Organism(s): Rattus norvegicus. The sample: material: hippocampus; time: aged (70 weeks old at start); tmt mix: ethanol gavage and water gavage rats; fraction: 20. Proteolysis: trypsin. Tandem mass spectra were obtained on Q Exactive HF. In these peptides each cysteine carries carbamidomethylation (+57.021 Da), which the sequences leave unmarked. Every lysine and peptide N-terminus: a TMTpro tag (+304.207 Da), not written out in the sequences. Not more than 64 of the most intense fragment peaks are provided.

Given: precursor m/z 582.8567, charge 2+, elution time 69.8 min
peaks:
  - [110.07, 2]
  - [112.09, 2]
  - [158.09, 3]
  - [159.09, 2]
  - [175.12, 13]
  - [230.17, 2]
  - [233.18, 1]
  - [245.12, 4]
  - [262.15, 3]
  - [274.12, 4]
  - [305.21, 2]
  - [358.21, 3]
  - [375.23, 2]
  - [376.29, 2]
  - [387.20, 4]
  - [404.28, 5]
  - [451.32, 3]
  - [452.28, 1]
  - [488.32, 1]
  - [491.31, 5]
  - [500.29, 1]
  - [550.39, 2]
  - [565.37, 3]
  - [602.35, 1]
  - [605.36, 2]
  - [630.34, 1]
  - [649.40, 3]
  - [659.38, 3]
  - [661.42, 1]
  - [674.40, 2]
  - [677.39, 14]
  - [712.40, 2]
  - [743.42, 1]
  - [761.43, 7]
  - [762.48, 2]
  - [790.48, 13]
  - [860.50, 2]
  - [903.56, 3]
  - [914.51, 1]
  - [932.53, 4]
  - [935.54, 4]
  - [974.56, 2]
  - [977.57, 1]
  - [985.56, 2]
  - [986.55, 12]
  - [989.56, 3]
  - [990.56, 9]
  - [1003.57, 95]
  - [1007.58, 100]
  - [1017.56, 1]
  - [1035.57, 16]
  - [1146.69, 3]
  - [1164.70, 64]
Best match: VSWIISR
Match confidence: 0.99
Chemical formula: C48[13C]7H90N12[15N]2O13; Theoretical neutral mass: 1163.6987 Da; Precursor error: +0.1 ppm; Intensity explained: 37%; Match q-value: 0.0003; Precursor neutral mass: 1163.699 Da; Order not fixed by the main ion series: none
Identified fragments: 112.09 imm. R-NH3, 158.09 y1-NH3, 159.09 imm. W, 175.12 y1, 245.12 y2-NH3, 262.15 y2, 305.21 whole tag, 358.21 y3-NH3, 375.23 y3, 376.29 a1, 387.20 int. SWI, 404.28 b1, 488.32 y4, 491.31 b2, 500.29 int. SWII, 649.40 a3, 659.38 b3-H2O, 674.40 y5, 677.39 b3, 743.42 y6-H2O, 761.43 y6, 762.48 a4, 790.48 b4, 903.56 b5, 1164.70 prec